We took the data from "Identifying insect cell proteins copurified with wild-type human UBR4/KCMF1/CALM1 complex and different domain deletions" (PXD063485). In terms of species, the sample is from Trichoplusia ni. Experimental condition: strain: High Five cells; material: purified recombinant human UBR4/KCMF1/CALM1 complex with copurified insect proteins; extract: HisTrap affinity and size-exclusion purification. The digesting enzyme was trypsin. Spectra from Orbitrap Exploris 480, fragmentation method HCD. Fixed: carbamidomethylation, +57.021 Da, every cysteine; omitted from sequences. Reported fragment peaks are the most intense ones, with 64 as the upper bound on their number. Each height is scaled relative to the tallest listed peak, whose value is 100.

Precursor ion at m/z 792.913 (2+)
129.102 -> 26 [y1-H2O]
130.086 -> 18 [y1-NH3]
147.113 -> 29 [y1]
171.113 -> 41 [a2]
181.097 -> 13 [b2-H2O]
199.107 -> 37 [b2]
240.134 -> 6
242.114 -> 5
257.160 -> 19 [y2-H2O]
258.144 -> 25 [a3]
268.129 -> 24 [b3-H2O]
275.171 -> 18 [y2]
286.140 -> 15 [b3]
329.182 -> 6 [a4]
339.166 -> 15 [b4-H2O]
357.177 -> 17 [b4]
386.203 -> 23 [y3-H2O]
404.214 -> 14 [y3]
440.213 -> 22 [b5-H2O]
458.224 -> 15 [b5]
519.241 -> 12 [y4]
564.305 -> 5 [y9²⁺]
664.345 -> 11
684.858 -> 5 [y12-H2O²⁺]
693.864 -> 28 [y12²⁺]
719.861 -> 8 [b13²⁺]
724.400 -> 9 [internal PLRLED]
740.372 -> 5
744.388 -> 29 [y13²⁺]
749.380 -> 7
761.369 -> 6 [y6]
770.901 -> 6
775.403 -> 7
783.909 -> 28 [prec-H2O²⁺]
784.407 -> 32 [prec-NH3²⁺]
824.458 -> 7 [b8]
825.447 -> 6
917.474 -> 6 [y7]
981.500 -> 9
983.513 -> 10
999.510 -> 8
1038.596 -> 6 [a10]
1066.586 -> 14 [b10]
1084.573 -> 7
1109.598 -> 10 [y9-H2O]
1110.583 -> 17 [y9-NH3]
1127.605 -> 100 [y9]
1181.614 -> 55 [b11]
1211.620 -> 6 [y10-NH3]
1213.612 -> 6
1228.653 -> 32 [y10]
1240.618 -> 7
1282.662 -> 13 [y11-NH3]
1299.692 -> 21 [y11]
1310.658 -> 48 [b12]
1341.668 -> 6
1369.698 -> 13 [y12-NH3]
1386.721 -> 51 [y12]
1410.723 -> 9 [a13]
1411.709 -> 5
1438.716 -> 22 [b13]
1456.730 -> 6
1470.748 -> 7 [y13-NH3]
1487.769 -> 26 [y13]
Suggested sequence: PTSATPLRLEDEQK, 99%
Elemental formula: C67H113N19O25
Intensity explained: 90%
Bond coverage: 11 of 13
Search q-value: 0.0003
Neutral mass: 1583.811 Da